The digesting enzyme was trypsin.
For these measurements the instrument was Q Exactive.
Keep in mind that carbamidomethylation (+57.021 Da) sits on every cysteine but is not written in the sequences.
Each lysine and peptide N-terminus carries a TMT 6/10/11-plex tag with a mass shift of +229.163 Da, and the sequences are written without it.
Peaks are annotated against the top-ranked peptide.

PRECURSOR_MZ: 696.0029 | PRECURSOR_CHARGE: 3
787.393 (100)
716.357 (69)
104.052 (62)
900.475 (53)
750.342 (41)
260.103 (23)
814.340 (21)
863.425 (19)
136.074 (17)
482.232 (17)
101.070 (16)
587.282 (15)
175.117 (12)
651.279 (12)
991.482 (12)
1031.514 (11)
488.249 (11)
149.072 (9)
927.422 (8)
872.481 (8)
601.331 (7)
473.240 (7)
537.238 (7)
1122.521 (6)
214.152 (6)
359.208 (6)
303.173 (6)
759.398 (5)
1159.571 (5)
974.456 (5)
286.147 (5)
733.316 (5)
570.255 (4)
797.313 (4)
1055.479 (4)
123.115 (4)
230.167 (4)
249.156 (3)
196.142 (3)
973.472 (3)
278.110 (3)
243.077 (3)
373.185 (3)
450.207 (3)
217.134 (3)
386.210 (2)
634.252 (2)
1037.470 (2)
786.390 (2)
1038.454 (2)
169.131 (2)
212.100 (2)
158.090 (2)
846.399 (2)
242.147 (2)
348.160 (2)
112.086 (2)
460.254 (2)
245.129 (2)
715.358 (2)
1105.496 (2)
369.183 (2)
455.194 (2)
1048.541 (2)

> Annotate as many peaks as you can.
[(175.12, "y1"), (303.17, "y2"), (450.21, "y3"), (537.24, "y4"), (651.28, "y5"), (814.34, "y6"), (927.42, "y7"), (1055.48, "y8"), (359.21, "b1"), (488.25, "b2"), (601.33, "b3"), (716.36, "b4"), (787.39, "b5"), (900.48, "b6"), (1031.51, "b7"), (1159.57, "b8"), (158.09, "y1-NH3"), (286.15, "y2-NH3"), (386.21, "y3-CH4SO"), (473.24, "y4-CH4SO"), (587.28, "y5-CH4SO"), (634.25, "y5-NH3"), (750.34, "y6-CH4SO"), (797.31, "y6-NH3"), (863.43, "y7-CH4SO"), (991.48, "y8-CH4SO"), (1037.47, "y8-H2O"), (1038.45, "y8-NH3"), (1122.52, "y9-CH4SO"), (460.25, "a2"), (759.40, "a5"), (872.48, "a6"), (214.15, "internal QI-CO"), (217.13, "internal IM-CO"), (242.15, "internal QI"), (245.13, "internal IM"), (260.10, "internal MQ"), (278.11, "internal YN"), (373.19, "internal IMQ"), (101.07, "immonium Q"), (104.05, "immonium M"), (112.09, "immonium R-NH3"), (136.07, "immonium Y"), (230.17, "cleaved tag")]

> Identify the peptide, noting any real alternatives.
EELDAIMQIYNSM[+15.9949]QR
Estimated probability: 0.99